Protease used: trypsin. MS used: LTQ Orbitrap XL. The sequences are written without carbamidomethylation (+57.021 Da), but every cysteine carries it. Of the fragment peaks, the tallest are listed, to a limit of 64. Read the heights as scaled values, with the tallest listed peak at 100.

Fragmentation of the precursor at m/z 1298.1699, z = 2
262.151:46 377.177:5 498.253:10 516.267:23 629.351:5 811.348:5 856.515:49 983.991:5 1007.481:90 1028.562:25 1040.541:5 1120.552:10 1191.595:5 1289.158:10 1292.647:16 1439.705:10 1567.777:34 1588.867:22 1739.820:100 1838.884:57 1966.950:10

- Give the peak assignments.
  - y2, 262.151
- y3, 377.177
- y7, 811.348
- y9, 1007.481
- y10, 1120.552
- y11, 1191.595
- y12, 1292.647
- y13, 1439.705
- y14, 1567.777
- y16, 1739.820
- y17, 1838.884
- y18++, 983.991
- y19++, 1040.541
- b5, 516.267
- b6, 629.351
- b8, 856.515
- b10, 1028.562
- b15, 1588.867
- b5-H2O, 498.253
- precursor-H2O++, 1289.158

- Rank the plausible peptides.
  ISDTVLKVGDQFTALPVFATDDSR [99%]

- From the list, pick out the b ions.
  b5, b6, b8, b10 and b15.